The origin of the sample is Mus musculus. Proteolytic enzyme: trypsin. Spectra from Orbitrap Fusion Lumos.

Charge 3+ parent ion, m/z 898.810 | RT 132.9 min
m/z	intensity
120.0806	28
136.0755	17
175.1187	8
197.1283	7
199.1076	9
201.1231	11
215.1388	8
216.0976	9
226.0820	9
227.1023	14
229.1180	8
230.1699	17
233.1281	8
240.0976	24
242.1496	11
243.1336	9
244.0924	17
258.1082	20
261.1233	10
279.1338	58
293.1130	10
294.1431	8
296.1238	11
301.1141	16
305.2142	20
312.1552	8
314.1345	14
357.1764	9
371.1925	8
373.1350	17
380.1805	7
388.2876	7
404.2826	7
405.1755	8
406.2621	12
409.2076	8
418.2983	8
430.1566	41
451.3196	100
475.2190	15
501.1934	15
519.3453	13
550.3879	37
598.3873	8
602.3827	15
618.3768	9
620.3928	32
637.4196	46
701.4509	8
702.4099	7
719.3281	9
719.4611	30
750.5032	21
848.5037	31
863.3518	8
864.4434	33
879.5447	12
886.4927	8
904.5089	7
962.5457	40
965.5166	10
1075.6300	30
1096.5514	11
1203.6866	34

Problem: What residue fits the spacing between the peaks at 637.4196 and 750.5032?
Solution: The distance between the peaks is 113.0836, which fits the residue mass of leucine or isoleucine (L/I), 113.0841.

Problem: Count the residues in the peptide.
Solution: A total of 21 residues.

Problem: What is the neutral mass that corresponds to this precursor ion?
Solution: Multiplying (m/z − 1.00728) by 3 gives a neutral mass of 2693.408 Da.

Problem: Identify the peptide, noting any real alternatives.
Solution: (+42.01)-SQDGASQFQEVILQELELSVK(+304.21)
P(correct): 99%

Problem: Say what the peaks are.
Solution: 451.3196 is y1, 637.4196 is y3, 430.1566 is b4, 550.3879 is y2, 620.3928 is y3-NH3, 120.0806 is Imm-F, 240.0976 is b2-H2O, 750.5032 is y4, 258.1082 is b2, 305.2142 is cleaved tag, 373.1350 is b3, 244.0924 is int DGA, 301.1141 is int QDG, 501.1934 is b5, 879.5447 is y5, 357.1764 is int QEV, 216.0976 is int GAS, 863.3518 is b8, 371.1925 is int LQE, 405.1755 is int FQE

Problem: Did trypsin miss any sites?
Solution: Count: 0.

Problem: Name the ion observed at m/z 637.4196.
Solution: m/z 637.4196 is due to y3, that is, the last 3 residues (SVK), charge 1+.